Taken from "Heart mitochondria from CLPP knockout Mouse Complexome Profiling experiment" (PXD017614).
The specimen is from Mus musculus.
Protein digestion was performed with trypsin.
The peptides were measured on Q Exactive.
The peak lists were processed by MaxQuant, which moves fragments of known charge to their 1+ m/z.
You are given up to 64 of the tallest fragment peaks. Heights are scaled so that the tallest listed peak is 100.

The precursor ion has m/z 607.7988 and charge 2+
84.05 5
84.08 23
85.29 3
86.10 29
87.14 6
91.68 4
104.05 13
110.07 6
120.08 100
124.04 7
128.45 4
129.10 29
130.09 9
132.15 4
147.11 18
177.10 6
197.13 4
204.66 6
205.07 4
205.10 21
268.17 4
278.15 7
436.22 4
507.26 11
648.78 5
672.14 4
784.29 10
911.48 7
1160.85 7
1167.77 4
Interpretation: FGM(ox)AATLAGTMK
How sure: 0.90
Mods: oxidation on M3
Elemental formula: C52H87N13O16S2
Mass error: -0.4 ppm
Intensity explained: 76%
Backbone bonds with an ion: 5 of 11
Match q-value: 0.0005
Measured neutral mass: 1213.583 Da
Order not fixed by the main ion series: F1-G2, M3-L7, G9-T10
Peak labels:
84.08 → imm(K-NH3)
86.10 → imm(L/I)
104.05 → imm(M)
120.08 → imm(F)
129.10 → y1-H2O
130.09 → y1-NH3
147.11 → y1
177.10 → a2
205.07 → GM(ox) internal
205.10 → b2
278.15 → y2
436.22 → y4
507.26 → y5